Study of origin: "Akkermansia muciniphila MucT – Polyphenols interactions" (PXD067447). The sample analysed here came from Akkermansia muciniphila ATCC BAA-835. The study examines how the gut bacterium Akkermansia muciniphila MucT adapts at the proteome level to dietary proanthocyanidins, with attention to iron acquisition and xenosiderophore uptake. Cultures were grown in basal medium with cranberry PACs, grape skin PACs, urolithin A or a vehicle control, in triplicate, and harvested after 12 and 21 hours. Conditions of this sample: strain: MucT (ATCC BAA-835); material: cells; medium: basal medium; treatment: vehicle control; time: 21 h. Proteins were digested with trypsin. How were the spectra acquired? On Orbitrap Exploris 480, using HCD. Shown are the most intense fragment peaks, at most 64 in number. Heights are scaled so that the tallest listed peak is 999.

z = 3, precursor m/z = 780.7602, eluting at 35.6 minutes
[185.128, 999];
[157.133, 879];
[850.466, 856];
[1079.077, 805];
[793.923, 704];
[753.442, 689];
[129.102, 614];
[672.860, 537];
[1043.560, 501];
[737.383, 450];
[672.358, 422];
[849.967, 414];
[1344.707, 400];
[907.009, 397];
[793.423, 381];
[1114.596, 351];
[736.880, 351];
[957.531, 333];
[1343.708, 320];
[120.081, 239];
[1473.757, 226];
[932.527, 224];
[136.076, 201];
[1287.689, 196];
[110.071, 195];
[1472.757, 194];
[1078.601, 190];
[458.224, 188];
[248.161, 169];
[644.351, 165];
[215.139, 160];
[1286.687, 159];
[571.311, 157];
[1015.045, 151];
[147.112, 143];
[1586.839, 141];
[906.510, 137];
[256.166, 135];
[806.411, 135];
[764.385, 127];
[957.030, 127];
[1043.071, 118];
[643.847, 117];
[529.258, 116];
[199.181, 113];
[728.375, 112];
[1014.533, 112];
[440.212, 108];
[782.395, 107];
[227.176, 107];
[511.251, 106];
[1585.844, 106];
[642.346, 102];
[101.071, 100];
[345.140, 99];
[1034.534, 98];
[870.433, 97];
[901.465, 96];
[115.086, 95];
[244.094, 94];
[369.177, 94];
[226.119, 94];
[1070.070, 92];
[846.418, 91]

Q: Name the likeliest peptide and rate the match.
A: LAAGDTLLLEGPQEGMNRILTK
Match confidence: 0.99

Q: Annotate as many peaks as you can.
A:
immonium Q	101.07
y1-H2O	129.10
y1	147.11
a2	157.13
b2	185.13
internal-LL-CO	199.18
internal-TL	215.14
internal-PQ	226.12
internal-LL	227.18
internal-AGD	244.09
y2	248.16
b3	256.17
internal-AGDT	345.14
b6-H2O	511.25
b6	529.26
b7	642.35
y11++	643.85
y11++ M+1	644.35
y12++	672.36
y12++ M+1	672.86
y13++	736.88
y13++ M+1	737.38
y14++	793.42
y14++ M+1	793.92
y15++	849.97
y16++	906.51
y8	932.53
y17++	957.03
y18++	1014.53
y19-NH3++	1034.53
y9-H2O	1043.56
y20-NH3++	1070.07
y11	1286.69
y11 M+1	1287.69
y12	1343.71
y12 M+1	1344.71
y13	1472.76
y13 M+1	1473.76
y14	1585.84
y14 M+1	1586.84

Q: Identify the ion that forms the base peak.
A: m/z 185.128: b2, the first 2 residues (LA), charge 1+.

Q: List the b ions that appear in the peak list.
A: b2, b3, b6 and b7.